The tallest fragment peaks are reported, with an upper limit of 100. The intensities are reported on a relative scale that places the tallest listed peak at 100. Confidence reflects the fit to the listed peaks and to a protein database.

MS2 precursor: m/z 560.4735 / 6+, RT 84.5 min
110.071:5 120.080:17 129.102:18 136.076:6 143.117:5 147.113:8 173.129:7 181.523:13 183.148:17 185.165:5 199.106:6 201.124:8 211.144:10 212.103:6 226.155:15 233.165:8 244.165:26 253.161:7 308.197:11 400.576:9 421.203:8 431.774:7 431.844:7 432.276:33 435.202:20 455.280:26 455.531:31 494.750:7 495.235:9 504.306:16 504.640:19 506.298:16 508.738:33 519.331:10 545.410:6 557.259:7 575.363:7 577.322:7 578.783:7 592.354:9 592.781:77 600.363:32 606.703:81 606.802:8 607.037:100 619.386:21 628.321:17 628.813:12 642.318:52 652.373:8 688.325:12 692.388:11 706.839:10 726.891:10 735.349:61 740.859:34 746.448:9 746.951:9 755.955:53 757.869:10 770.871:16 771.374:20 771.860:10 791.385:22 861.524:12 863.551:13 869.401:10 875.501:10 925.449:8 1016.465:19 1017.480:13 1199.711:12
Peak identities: 147.11 y1 +K, 244.17 y2 +P, 519.33 y4 +FK, 875.50 y7 +EQV, 1199.71 y10 +PKV, 600.36 y10²⁺, 400.58 y10³⁺, 755.96 y13²⁺ +PTI, 504.31 y13³⁺, 606.70 y16³⁺ +PPL, 869.40 b7, 435.20 b7²⁺, 1016.47 b8 +F, 508.74 b8²⁺, 557.26 b9²⁺ +P, 592.78 b10²⁺ +A, 642.32 b11²⁺ +V, 706.84 b12²⁺ +E, 735.35 b13²⁺ +G, 770.87 b14²⁺ +A, 129.10 y1-H2O, 226.16 y2-H2O, 746.95 y13-H2O²⁺, 183.15 PL-CO internal, 211.14 PL internal, 308.20 PPL internal, 506.30 PPLPT internal, 619.39 PPLPTI internal, 110.07 imm(H), 120.08 imm(F), 504.64 y13³⁺ iso1, 607.04 y16³⁺ iso1, 771.37 b14²⁺ iso1
Suggested sequence: REAEM(ox)VHFPAVEGAPPLPTIPKVEQVFKPK (secure)
Modifications: oxidation on M5; Calculated monoisotopic mass: 3356.7955 Da; Matched intensity: 66%; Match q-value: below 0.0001; Protein: Alveolin domain containing intermediate filament IMC1 (ALV1, A0A125YFV7); Protein positions: 294-323; Organism: Toxoplasma gondii; Order not shown by the fragments: R1-H7, P15-L17, P18-I20, P21-V23, E24-V26, F27-K28

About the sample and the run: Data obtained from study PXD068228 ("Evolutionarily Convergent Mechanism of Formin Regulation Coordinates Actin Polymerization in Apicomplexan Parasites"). Source organism: Toxoplasma gondii ME49. Sample conditions: strain: ME49; extract: in-gel tryptic digest. Protease: trypsin. For these measurements the instrument was Orbitrap Eclipse.